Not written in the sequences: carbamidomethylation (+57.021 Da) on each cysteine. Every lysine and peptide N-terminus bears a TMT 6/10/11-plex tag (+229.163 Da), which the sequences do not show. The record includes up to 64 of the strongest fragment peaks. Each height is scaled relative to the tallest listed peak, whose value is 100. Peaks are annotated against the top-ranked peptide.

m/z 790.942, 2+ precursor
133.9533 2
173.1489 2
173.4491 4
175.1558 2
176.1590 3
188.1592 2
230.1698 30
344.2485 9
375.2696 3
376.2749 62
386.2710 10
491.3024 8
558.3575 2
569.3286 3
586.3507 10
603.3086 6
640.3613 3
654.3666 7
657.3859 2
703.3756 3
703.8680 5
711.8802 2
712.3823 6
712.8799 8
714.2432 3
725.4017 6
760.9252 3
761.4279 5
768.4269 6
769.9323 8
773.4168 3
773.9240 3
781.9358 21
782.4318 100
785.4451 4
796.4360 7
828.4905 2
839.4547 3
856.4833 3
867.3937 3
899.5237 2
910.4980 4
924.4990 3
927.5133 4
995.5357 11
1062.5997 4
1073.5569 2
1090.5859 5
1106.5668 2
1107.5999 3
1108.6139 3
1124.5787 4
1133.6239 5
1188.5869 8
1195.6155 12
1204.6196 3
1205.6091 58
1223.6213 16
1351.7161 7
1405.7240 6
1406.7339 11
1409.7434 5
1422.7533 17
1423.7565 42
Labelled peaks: 376.2749 -> y1, 491.3024 -> y2, 654.3666 -> y3, 725.4017 -> y4, 796.4360 -> y5, 924.4990 -> y6, 995.5357 -> y7, 1124.5787 -> y8, 1195.6155 -> y9, 386.2710 -> b1, 586.3507 -> b3, 657.3859 -> b4, 785.4451 -> b5, 856.4833 -> b6, 927.5133 -> b7, 1090.5859 -> b8, 1205.6091 -> b9, 603.3086 -> b9++, 1106.5668 -> y8-H2O, 569.3286 -> b3-NH3, 640.3613 -> b4-NH3, 768.4269 -> b5-NH3, 839.4547 -> b6-NH3, 910.4980 -> b7-NH3, 1073.5569 -> b8-NH3, 1188.5869 -> b9-NH3, 558.3575 -> a3, 828.4905 -> a6, 899.5237 -> a7, 781.9358 -> precursor-H2O++, 782.4318 -> precursor-NH3++, 230.1698 -> intact tag
Best candidate: RAEAQAAYDK, very high, 99%
Modifications: only the fixed ones; Monoisotopic mass: 1579.8724 Da; Intensity explained: 67%; Measured neutral mass: 1579.869 Da; Residues whose order the peaks leave open: none

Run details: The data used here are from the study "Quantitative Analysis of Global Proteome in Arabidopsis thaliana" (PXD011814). Organism(s): Arabidopsis thaliana. Sample conditions: material: seedling. The proteins underwent trypsin digestion. MS instrument: Q Exactive | fragmentation: HCD.